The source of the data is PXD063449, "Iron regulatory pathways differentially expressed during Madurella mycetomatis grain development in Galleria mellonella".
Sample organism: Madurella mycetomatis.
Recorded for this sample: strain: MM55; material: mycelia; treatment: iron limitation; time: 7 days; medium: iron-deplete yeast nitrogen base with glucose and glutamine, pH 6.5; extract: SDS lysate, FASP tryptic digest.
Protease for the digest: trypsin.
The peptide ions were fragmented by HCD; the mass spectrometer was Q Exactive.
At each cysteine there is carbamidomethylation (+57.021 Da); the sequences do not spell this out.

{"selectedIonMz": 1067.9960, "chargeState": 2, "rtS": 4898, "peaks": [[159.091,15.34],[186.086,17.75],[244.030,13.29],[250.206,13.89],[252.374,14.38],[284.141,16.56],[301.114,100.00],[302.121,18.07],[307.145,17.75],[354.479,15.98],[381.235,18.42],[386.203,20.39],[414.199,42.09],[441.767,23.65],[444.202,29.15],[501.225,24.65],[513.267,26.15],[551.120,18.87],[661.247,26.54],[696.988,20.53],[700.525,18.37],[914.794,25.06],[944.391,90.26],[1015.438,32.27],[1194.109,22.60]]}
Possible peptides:
- ANDLVLAEFFAPWCGHCK (prob. 0.99)
Modifications: only the fixed ones | Calculated mass: 2133.9765 Da | Share of listed intensity explained: 67% | Bond coverage: 10 of 17 | Order not shown by the fragments: A1-N2, L6-F10, P12-W13, C17-K18
Explained peaks:
- 301.11: b_3+
- 944.39: y_7+
- 414.20: b_4+
- 1015.44: y_8+
- 444.20: y_3+
- 661.25: y_5+
- 513.27: b_5+
- 501.23: y_4+
- 386.20: a_4+
- 186.09: b_2+
- 307.15: y_2+
- 284.14: PW internal
- 159.09: immonium W